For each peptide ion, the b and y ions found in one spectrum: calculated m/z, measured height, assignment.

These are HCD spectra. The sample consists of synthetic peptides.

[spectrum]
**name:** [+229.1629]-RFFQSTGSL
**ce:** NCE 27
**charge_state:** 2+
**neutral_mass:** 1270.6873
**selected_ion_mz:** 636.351
Mass,RA,annotation
132.102,14,y1
219.134,24,y2
276.155,8,y3
386.271,8,b1
404.737,13,b4^2+
448.253,15,b5^2+
464.235,6,y5
498.777,17,b6^2+
527.288,25,b7^2+
570.804,100,b8^2+
680.408,5,b3
808.467,12,b4
895.499,6,b5
996.546,6,b6
1053.568,7,b7
1140.600,6,b8

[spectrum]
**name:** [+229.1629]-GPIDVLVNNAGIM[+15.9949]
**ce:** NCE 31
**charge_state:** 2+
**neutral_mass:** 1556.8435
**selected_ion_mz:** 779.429
Mass,RA,annotation
166.053,100,y1
279.137,37,y2
336.159,26,y3
407.196,22,y4
612.355,71,b4
711.424,66,b5
824.508,94,b6
923.576,87,b7
1037.619,28,b8
1151.662,26,b9
1222.699,26,b10
1279.721,28,b11

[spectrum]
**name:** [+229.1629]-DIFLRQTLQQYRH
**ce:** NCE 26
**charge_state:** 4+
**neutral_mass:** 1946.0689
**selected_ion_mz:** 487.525
Mass,RA,annotation
156.077,16,y1
238.124,3,y3^2+
302.154,3,y4^2+
312.178,9,y2
345.197,9,b1
366.183,11,y5^2+
437.771,4,b5^2+
458.281,15,b2
475.241,38,y3
501.800,17,b6^2+
534.967,9,y12^3+
552.324,100,b7^2+
598.007,51,b12^3+
603.300,54,y4
605.350,7,b3
608.866,93,b8^2+
672.896,35,b9^2+
731.358,26,y5
736.925,9,b10^2+
745.405,4,y11^2+